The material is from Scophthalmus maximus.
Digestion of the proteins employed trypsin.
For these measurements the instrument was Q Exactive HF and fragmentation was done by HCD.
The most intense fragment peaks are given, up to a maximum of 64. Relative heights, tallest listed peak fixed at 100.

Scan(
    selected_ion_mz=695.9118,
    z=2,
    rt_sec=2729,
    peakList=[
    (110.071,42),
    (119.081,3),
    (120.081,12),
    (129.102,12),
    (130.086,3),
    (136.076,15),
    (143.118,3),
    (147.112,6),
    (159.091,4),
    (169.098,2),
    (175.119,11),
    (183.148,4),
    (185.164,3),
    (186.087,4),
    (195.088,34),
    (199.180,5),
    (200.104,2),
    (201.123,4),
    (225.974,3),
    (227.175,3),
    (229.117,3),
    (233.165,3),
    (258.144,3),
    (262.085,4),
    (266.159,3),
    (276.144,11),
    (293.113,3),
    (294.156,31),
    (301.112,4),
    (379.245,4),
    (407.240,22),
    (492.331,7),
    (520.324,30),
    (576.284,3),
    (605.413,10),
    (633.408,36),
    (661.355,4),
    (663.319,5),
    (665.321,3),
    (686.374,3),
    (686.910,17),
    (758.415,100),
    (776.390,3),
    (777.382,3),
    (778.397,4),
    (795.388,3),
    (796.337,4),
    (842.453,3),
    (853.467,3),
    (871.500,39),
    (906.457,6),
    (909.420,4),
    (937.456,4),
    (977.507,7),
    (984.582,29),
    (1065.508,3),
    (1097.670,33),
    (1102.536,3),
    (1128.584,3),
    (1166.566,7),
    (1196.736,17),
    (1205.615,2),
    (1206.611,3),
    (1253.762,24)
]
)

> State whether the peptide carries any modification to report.
No.

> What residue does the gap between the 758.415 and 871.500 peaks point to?
The difference is 113.085, which corresponds to leucine or isoleucine (L/I), residue mass 113.084.

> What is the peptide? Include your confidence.
HGVLLLPGALGSTR, 99%

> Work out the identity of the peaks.
y_1 +R 175.119
y_8 758.415
y_9 +L 871.500
y_10 +L 984.582
y_11 +L 1097.670
y_12 +V 1196.736
y_13 +G 1253.762
b_2 +HG 195.088
b_3 +V 294.156
b_4 +L 407.240
b_5 +L 520.324
b_6 +L 633.408
b_3-H2O 276.144
a_3 266.159
a_4 379.245
a_5 492.331
a_6 605.413
precursor-H2O++ 686.910
internal LGS 258.144
imm H 110.071
Further peaks fit a co-eluting peptide: IITGVLWNM[+15.9949]SSR [z=2] - b_2 227.175, y_6 796.337, y_7 909.420, y_9 1065.508, y_10 1166.566